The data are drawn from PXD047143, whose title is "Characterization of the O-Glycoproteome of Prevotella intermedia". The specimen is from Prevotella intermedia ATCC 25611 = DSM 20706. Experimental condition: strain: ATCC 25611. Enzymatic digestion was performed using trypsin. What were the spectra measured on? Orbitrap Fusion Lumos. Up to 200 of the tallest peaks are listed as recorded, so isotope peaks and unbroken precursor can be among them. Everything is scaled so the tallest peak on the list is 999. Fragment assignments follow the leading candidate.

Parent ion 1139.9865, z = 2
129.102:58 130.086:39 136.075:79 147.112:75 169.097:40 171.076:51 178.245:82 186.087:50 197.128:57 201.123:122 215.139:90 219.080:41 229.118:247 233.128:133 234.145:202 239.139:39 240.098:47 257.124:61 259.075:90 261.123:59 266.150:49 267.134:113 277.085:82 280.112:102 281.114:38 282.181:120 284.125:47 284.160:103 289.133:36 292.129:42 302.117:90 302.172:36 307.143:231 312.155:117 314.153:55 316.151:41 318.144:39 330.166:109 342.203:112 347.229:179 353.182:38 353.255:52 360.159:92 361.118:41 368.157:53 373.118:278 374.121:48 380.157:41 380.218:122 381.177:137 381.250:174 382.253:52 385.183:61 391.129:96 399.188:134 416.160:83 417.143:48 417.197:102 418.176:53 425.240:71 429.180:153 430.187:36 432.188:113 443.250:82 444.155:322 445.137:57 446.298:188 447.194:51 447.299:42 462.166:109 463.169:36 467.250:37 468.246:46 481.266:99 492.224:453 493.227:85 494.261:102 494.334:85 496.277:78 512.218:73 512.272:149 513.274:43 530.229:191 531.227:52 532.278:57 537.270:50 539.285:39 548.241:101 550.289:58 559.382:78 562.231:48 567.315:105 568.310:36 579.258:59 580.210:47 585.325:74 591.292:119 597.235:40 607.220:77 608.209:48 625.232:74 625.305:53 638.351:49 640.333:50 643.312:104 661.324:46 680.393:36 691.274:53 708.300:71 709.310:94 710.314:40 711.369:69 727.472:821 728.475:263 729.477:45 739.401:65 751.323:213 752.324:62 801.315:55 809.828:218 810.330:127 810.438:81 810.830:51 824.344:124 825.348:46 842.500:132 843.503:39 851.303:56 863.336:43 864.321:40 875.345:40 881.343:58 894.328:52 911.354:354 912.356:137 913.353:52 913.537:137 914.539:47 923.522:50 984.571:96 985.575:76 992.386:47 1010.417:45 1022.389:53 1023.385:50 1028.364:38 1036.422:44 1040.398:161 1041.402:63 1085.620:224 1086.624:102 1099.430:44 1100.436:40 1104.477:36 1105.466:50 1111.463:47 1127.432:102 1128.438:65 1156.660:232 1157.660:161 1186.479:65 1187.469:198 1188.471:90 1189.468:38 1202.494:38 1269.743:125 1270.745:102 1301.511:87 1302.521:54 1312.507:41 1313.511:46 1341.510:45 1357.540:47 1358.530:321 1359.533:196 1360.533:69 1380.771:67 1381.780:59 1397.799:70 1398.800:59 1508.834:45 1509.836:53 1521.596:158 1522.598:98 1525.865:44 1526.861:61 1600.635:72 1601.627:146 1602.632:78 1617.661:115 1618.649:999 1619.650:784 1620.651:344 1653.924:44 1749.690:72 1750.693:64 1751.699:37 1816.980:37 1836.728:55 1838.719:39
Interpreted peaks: y1 at 147.112; y2 at 307.143; y4 at 492.224; y5 at 591.292; y6 at 751.323; y7 at 911.354; y8 at 1040.398; y9 at 1187.469; y10 at 1301.511; y11 at 1358.530; y12 at 1521.596; y13 at 1618.649; y13++ at 809.828; y14 at 1749.690; y14++ at 875.345; y15 at 1836.728; b2 at 229.118; b3 at 342.203; b4 at 443.250; b6 at 661.324; y1-H2O at 129.102; y1-NH3 at 130.086; y2-H2O at 289.133; y3-NH3 at 418.176; y7-NH3 at 894.328; y11-NH3 at 1341.510; y13-NH3 at 1601.627; y13-NH3++ at 801.315; b4-H2O at 425.240; b5-H2O at 512.272; b6-H2O at 643.312; a2 at 201.123; int. LTS-H2O at 284.160; int. LTS at 302.172; int. DLT-H2O at 312.155; int. PYG at 318.144; int. DLT at 330.166; int. DLTS at 417.197; int. PYGN at 432.188; int. PYGNF at 579.258; int. PYGNFQ(+0.98) at 708.300; imm. Y at 136.075; y4 iso1 at 493.227; b5-H2O iso1 at 513.274; y6 iso1 at 752.324; y13++ iso1 at 810.330; y13++ iso2 at 810.830; y7 iso1 at 912.356; y7 iso2 at 913.353; y8 iso1 at 1041.402; y9 iso1 at 1188.471; y9 iso2 at 1189.468; y10 iso1 at 1302.521; y11 iso1 at 1359.533; y11 iso2 at 1360.533; y12 iso1 at 1522.598; y13-NH3 iso1 at 1602.632; y13 iso1 at 1619.650; y13 iso2 at 1620.651; y14 iso1 at 1750.693; y14 iso2 at 1751.699
Leading candidate: LDLTSMPYGNFQ(+0.98)C(+57.02)C(+57.02)VGQC(+57.02)K (0.90) or LDLTSMPYGN(+0.98)FQC(+57.02)C(+57.02)VGQC(+57.02)K (0.05)
Localization is not certain.
Mods: deamidation on Q12, carbamidomethylation on C13, carbamidomethylation on C14 and carbamidomethylation on C18
Elemental formula: C95H147N25O32S4
Precursor error: +2.5 ppm
Matched intensity: 42%
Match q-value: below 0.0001
Organism: Prevotella intermedia
Precursor neutral mass: 2277.958 Da
Residues whose order the peaks leave open: L1-D2, G16-Q17